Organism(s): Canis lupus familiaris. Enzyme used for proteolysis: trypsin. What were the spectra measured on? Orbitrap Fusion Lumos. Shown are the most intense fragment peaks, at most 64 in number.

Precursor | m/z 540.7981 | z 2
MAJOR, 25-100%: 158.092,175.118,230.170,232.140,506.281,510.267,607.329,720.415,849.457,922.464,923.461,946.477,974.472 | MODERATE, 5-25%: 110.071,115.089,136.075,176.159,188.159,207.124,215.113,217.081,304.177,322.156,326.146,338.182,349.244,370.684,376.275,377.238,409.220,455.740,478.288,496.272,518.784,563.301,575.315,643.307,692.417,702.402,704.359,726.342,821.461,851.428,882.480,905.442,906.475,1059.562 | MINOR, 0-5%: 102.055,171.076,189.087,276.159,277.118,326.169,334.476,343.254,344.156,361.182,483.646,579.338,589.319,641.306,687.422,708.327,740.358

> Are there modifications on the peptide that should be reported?
Yes, report a TMT 6/10/11-plex tag on the N-terminus.

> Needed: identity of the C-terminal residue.
The residue is arginine (R).

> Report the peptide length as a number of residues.
Residues: 7.

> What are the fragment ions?
m/z 102.055: Imm-E
m/z 158.092: y1-NH3
m/z 175.118: y1
m/z 215.113: y2-NH3
m/z 230.170: whole tag
m/z 232.140: y2
m/z 344.156: y3-NH3
m/z 349.244: a1
m/z 361.182: y3
m/z 377.238: b1
m/z 478.288: a2
m/z 506.281: b2
m/z 575.315: y5
m/z 579.338: a3
m/z 589.319: b3-H2O
m/z 607.329: b3
m/z 692.417: a4
m/z 702.402: b4-H2O
m/z 704.359: y6
m/z 720.415: b4
m/z 821.461: a5
m/z 849.457: b5
m/z 906.475: b6

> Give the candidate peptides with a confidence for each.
{"[TMT6plex]-FETLEGR": "confident"}

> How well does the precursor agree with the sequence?
That is an error of +0.2 ppm, since the calculated m/z is 540.7980.

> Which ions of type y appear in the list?
y1, y2, y3, y5 and y6.

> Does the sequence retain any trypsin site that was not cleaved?
Missed cleavages: none.